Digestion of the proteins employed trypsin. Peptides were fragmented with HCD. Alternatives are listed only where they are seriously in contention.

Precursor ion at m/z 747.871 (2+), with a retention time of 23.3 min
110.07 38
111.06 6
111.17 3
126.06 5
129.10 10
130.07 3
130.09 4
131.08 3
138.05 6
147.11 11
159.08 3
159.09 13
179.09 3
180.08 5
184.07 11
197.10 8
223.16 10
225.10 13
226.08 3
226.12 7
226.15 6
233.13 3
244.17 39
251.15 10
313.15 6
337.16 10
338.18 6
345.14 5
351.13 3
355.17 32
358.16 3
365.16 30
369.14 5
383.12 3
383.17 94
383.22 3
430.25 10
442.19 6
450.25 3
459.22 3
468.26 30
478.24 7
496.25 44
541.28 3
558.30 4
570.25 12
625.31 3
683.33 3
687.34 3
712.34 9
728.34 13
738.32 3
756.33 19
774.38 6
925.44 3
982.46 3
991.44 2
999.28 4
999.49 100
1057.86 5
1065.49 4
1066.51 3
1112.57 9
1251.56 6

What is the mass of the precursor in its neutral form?
Mass (neutral) 1493.727 Da, computed as (m/z − 1.00728) × 2.

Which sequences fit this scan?
SASHIPQSEQWPK, 99%

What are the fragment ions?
{"y1": 147.11, "y2": 244.17, "y3": 430.25, "y4": 558.30, "y5": 687.34, "y6": 774.38, "y8": 999.49, "y9": 1112.57, "y10++": 625.31, "b2": 159.08, "b4": 383.17, "b5": 496.25, "b10": 1065.49, "b11": 1251.56, "y1-H2O": 129.10, "y1-NH3": 130.09, "y2-H2O": 226.15, "y4-NH3": 541.28, "y8-NH3": 982.46, "b4-H2O": 365.16, "b5-H2O": 478.24, "a2": 131.08, "a4": 355.17, "a5": 468.26, "internal-SH-CO": 197.10, "internal-HI-CO": 223.16, "internal-SH": 225.10, "internal-PQ": 226.12, "internal-HI": 251.15, "internal-PQS": 313.15, "internal-SHI": 338.18, "internal-QSE": 345.14, "internal-PQSE": 442.19, "internal-PQSEQ": 570.25, "internal-PQSEQW": 756.33, "imm(H)": 110.07, "imm(W)": 159.09}

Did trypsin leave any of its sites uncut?
Zero missed sites.